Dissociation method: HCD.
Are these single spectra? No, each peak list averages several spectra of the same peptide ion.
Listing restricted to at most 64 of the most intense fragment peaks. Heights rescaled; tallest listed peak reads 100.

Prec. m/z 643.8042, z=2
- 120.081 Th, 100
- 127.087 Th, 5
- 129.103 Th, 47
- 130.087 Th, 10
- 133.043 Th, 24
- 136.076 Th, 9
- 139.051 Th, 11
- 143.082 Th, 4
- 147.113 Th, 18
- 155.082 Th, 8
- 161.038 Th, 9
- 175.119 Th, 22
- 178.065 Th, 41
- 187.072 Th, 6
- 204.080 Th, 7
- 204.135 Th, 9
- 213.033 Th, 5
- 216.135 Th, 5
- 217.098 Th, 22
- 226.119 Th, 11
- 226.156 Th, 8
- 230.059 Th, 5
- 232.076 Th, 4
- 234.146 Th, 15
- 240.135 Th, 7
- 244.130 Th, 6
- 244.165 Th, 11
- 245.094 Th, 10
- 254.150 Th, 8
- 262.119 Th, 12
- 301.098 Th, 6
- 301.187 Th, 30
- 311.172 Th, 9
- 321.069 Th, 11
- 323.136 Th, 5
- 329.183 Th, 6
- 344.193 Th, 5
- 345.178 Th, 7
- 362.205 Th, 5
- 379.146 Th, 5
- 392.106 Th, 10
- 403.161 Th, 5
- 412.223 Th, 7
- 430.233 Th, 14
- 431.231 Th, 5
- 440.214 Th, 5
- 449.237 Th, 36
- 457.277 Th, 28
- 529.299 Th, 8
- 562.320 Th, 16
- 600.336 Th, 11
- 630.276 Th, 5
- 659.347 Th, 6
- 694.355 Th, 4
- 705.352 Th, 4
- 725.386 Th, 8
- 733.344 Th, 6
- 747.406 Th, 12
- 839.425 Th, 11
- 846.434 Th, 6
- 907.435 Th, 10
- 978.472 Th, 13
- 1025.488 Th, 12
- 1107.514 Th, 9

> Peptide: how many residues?
The peptide is 11 residues long.

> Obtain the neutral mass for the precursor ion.
1285.594 Da, found by subtracting 1.00728 from the m/z and multiplying the difference by 2.

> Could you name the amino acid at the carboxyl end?
The residue is lysine (K).

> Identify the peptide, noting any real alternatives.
{"FNGENYISQSK": "99%"}

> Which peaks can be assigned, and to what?
120.081: imm. F; 129.103: y1-H2O; 449.237: y4; 147.113: y1; 562.320: y5; 234.146: y2; 262.119: b2; 1025.488: y9; 839.425: y7; 245.094: b2-NH3; 130.087: y1-NH3; 136.076: imm. Y; 311.172: ISQ-H2O internal; 725.386: y6; 345.178: y3-NH3; 329.183: ISQ internal; 362.205: y3; 344.193: y3-H2O; 431.231: y4-H2O; 216.135: y2-H2O

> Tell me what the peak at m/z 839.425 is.
That's y7 at m/z 839.425, in other words the last 7 residues (NYISQSK), charge 1+.

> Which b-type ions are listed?
b2.